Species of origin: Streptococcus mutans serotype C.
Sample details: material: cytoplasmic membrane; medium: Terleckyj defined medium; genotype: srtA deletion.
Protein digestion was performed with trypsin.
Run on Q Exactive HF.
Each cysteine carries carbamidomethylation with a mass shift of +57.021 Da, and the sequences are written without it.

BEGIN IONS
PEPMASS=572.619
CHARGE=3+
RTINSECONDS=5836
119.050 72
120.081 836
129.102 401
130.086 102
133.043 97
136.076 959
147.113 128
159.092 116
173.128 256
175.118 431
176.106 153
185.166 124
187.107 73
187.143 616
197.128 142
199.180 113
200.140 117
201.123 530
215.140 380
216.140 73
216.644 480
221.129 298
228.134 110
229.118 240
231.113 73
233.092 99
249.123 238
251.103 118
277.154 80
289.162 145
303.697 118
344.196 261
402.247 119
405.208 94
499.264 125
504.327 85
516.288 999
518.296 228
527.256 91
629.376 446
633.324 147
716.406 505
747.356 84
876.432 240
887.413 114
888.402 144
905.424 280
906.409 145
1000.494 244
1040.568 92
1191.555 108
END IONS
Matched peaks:
175.118 → y1 +R
289.162 → y2 +N
402.247 → y3 +L
516.288 → y4 +N
629.376 → y5 +L
716.406 → y6 +S
876.432 → y7 +C
249.123 → b2 +FT
499.264 → y4-NH3
231.113 → b2-H2O
344.196 → b3-H2O
221.129 → a2
173.128 → SL-CO internal
187.143 → TI-CO internal
197.128 → TI-H2O internal
200.140 → LN-CO internal
201.123 → SL internal
215.140 → TI internal
228.134 → LN internal
229.118 → LD internal
233.092 → YS-H2O internal
251.103 → YS internal
277.154 → IY internal
120.081 → immonium F
133.043 → immonium C(cam)
136.076 → immonium Y
Best hit: FTIYSLDCSLNLNR [0.99]
Modifications: only the fixed ones; Chemical formula: C75H118N20O24S; Calculated monoisotopic mass: 1714.8349 Da; Explained intensity: 69%; Bonds covered: 8 of 13; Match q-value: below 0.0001; Species: Streptococcus mutans; Measured neutral mass: 1714.835 Da; Residues whose order the peaks leave open: F1-T2, I3-D7